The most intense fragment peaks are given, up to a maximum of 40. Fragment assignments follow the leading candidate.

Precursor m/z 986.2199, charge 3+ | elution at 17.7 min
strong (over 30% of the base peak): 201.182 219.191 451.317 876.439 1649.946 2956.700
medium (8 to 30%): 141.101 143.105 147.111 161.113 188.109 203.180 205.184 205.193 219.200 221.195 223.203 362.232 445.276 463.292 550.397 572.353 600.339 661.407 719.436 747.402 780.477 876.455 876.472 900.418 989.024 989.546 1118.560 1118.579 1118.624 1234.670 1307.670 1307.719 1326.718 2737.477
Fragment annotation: 362.232 [b1], 445.276 [b2-H2O], 451.317 [y1], 550.397 [y2], 572.353 [a3], 600.339 [b3], 661.407 [y3-H2O], 747.402 [b4], 780.477 [y4], 876.455 [b5], 989.024 [b12 2+], 989.546 [b6], 1118.579 [b7], 1307.719 [y9], 1649.946 [b9]
Call: (itraq8)-GTHFEIEVK(itraq8)PDDTVTEVK(itraq8)
Reliability: confident, 99%
Also possible: none
Mods: an iTRAQ 8-plex tag on the N-terminus, an iTRAQ 8-plex tag on K9 and an iTRAQ 8-plex tag on K18
Calculated monoisotopic mass: 2955.6321 Da
Intensity explained: 35%
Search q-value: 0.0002
Neutral mass: 2955.638 Da

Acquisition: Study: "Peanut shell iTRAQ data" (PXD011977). Organism of origin: Arachis hypogaea. Recorded for this sample: run type: fraction series; material: shell; extract: high-pH reversed-phase peptide fraction; itraq channels: mixed treatment conditions. The proteins underwent trypsin digestion. MS/MS acquired on TripleTOF 5600.